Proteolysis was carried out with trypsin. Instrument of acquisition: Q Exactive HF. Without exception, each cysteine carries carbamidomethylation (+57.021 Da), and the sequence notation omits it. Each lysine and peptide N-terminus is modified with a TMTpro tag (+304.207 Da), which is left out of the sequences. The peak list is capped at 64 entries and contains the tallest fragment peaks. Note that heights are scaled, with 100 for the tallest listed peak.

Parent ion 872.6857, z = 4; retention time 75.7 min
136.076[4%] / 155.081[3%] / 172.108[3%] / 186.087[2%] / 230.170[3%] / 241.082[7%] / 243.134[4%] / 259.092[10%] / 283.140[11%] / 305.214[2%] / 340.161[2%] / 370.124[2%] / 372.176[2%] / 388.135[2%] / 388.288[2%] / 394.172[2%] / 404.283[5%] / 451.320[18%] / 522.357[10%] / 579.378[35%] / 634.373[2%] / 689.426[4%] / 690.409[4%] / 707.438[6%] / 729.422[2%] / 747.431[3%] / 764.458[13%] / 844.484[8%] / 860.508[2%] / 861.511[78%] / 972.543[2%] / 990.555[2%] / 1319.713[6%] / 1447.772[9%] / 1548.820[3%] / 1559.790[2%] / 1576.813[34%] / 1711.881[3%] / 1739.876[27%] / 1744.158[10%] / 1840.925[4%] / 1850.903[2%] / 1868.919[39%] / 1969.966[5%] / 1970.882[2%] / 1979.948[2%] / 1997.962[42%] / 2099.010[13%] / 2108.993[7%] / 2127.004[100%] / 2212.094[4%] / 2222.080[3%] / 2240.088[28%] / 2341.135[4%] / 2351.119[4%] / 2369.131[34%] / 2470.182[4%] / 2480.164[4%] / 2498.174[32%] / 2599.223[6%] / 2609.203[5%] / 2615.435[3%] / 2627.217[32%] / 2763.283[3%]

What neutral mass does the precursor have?
3486.714 Da, obtained as 4 × (m/z − 1.00728).

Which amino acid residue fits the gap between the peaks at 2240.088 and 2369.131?
Gap 129.043: glutamate (E), residue mass 129.043.

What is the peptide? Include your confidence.
1) VTEGTIREEQEYEEELEEEPGQGAK (firm)

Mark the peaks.
2127.004 b15 | 861.511 y6 | 1997.962 b14 | 1868.919 b13 | 579.378 y3 | 2369.131 b17 | 1576.813 b11 | 2498.174 b18 | 2627.217 b19 | 2240.088 b16 | 1739.876 b12 | 451.320 y1 | 2099.010 a15 | 764.458 y5 | 283.140 int PGQ | 522.357 y2 | 259.092 int EE | 1447.772 b10 | 844.484 y6-NH3 | 2108.993 b15-H2O | 241.082 int EE-H2O | 707.438 y4 | 1319.713 b9 | 2599.223 a19 | 1969.966 a14 | 2609.203 b19-H2O | 404.283 b1 | 136.076 immonium Y | 2470.182 a18 | 2212.094 a16 | 689.426 y4-H2O | 1840.925 a13 | 690.409 y4-NH3 | 2351.119 b17-H2O | 2341.135 a17 | 2480.164 b18-H2O | 243.134 int EL | 2222.080 b16-H2O | 155.081 int PG | 1711.881 a12 | 747.431 y5-NH3 | 1548.820 a11 | 2763.283 b21-H2O | 1979.948 b14-H2O | 990.555 y7 | 305.214 cleaved tag | 634.373 b3 | 370.124 int EEE-H2O | 186.087 int GQ | 1559.790 b11-NH3 | 340.161 int PGQG | 1850.903 b13-H2O | 388.135 int EEE | 372.176 int EEL | 972.543 y7-H2O

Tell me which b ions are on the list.
b1, b3, b9, b10, b11, b12, b13, b14, b15, b16, b17, b18 and b19.